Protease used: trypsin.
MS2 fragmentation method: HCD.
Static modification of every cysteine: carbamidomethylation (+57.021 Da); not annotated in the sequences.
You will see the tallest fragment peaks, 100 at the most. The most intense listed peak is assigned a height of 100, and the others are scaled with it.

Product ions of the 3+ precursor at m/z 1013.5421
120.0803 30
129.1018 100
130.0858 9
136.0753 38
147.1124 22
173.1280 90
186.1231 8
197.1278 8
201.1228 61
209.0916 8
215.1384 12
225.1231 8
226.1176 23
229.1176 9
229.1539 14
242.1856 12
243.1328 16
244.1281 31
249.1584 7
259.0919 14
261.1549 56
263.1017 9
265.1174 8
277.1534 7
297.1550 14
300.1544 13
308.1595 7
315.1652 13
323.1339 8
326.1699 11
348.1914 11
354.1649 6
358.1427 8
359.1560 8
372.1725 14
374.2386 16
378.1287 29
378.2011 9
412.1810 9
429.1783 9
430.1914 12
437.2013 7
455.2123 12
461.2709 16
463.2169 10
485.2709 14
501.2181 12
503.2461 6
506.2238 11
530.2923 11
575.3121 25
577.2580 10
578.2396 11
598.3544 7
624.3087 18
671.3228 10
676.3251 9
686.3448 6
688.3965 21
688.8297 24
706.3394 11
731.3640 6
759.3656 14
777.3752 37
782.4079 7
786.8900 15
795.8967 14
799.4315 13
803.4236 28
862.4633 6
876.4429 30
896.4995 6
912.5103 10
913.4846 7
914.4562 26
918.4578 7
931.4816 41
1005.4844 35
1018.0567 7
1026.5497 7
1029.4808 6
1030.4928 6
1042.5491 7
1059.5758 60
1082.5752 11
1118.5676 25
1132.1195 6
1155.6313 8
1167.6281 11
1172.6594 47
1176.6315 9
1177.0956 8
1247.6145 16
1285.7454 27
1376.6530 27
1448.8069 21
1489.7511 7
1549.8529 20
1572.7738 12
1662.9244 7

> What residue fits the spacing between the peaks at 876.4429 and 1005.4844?
The gap equals 129.0415 and corresponds to glutamate (E), which has a residue mass of 129.0426.

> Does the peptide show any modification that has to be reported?
No modification to report.

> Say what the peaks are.
147.1124 = y1 | 261.1549 = y2 | 374.2386 = y3 | 461.2709 = y4 | 575.3121 = y5 | 688.3965 = y6 | 803.4236 = y7 | 931.4816 = y8 | 1059.5758 = y9 | 530.2923 = y9++ | 1172.6594 = y10 | 1285.7454 = y11 | 1448.8069 = y12 | 1549.8529 = y13 | 1662.9244 = y14 | 896.4995 = y15++ | 201.1228 = b2 | 348.1914 = b3 | 463.2169 = b4 | 578.2396 = b5 | 706.3394 = b6 | 777.3752 = b7 | 876.4429 = b8 | 1005.4844 = b9 | 503.2461 = b9++ | 1118.5676 = b10 | 1247.6145 = b11 | 624.3087 = b11++ | 1376.6530 = b12 | 688.8297 = b12++ | 795.8967 = b14++ | 129.1018 = y1-H2O | 130.0858 = y1-NH3 | 244.1281 = y2-NH3 | 914.4562 = y8-NH3 | 1042.5491 = y9-NH3 | 1155.6313 = y10-NH3 | 759.3656 = b7-H2O | 1572.7738 = b14-H2O | 786.8900 = b14-H2O++ | 173.1280 = a2 | 197.1278 = internal-LT-H2O | 215.1384 = internal-LT | 225.1231 = internal-EI-H2O | 229.1176 = internal-VE | 242.1856 = internal-IK | 243.1328 = internal-EI | 249.1584 = internal-YI-CO | 259.0919 = internal-EE | 263.1017 = internal-FD | 265.1174 = internal-TY | 277.1534 = internal-YI | 300.1544 = internal-AVE | 315.1652 = internal-DKA | 354.1649 = internal-EIE-H2O | 359.1560 = internal-DDK | 372.1725 = internal-EIE | 378.1287 = internal-FDD | 378.2011 = internal-LTY | 430.1914 = internal-DDKA | 485.2709 = internal-IKQD | 501.2181 = internal-EIEE | 506.2238 = internal-FDDK | 120.0803 = Imm-F | 136.0753 = Imm-Y

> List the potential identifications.
SLFDDKAVEIEELTYIIKQDINSLNK [firm]

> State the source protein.
Syntaxin-5 (STX5, Q13190), residues 123 to 148.